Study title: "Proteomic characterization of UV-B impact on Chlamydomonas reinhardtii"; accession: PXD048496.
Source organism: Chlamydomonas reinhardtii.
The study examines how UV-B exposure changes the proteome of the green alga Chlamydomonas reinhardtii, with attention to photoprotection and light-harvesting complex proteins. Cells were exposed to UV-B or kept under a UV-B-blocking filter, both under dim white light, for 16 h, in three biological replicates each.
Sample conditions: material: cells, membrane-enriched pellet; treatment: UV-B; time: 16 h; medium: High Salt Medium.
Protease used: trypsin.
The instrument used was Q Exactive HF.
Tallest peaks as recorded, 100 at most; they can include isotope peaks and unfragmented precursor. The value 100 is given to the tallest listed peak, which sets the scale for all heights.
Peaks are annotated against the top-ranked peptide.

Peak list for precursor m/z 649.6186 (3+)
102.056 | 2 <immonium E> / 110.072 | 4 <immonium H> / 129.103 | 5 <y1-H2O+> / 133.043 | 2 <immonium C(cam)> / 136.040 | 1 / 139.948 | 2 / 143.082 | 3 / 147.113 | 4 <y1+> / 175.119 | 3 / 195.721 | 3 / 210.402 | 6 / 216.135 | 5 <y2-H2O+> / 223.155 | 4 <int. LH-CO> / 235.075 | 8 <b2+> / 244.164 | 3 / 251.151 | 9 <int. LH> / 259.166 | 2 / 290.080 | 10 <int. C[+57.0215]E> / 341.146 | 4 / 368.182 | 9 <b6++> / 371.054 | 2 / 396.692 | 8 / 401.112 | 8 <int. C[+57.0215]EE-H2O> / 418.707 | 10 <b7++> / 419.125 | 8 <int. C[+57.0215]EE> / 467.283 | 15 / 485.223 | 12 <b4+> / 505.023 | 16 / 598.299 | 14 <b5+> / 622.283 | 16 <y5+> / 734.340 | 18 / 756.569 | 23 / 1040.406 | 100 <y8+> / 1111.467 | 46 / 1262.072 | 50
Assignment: SM[+15.9949]LHIHTAC[+57.0215]EEC[+57.0215]EVSK (99%)
PTMs: oxidation on M2, carbamidomethylation on C9 and carbamidomethylation on C12
Calculated mass: 1945.8332 Da
Precursor error: +0.4 ppm
Matched intensity: 53%
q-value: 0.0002
Source protein: Tr-type G domain-containing protein (CHLRE_06g284750v5, A0A2K3DPW5)
Location: 490-505
Taxon: Chlamydomonas reinhardtii